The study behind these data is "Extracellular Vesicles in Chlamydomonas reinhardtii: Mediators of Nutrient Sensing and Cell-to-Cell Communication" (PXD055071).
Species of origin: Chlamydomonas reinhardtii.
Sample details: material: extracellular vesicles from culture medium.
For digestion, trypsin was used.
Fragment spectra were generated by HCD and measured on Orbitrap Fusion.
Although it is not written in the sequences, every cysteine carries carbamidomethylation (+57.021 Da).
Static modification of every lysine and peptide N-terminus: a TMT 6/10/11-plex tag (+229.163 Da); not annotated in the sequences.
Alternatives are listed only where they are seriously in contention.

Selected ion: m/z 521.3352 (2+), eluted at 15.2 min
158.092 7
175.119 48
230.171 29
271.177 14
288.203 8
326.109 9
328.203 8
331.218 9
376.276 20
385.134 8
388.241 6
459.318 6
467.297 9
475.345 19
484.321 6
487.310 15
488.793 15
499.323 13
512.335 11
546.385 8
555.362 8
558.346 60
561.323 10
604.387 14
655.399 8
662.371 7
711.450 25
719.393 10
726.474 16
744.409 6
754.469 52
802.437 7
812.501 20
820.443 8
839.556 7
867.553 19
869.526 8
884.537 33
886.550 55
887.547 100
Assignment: TGVAPVLR (very strong, 99%)
Mods: only the fixed ones
Formula: C44[13C]4H85N12[15N]O12
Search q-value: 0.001
Protein: Photosystem I reaction center subunit XI, chloroplastic (CHLRE_12g486300v5, A8IL32)
Position in protein: 77-84
Observed mass: 1040.656 Da
Fragment assignments: y1-NH3+ = 158.09; y1+ = 175.12; tag ion = 230.17; y2-NH3+ = 271.18; y2+ = 288.20; b1+ = 331.22; b2+ = 388.24; a3+ = 459.32; y4-NH3+ = 467.30; y4+ = 484.32; b3+ = 487.31; precursor-H2O++ = 512.34; y5+ = 555.36; b4+ = 558.35; b5+ = 655.40; y7+ = 711.45; a6+ = 726.47; b6+ = 754.47; a7+ = 839.56; b7+ = 867.55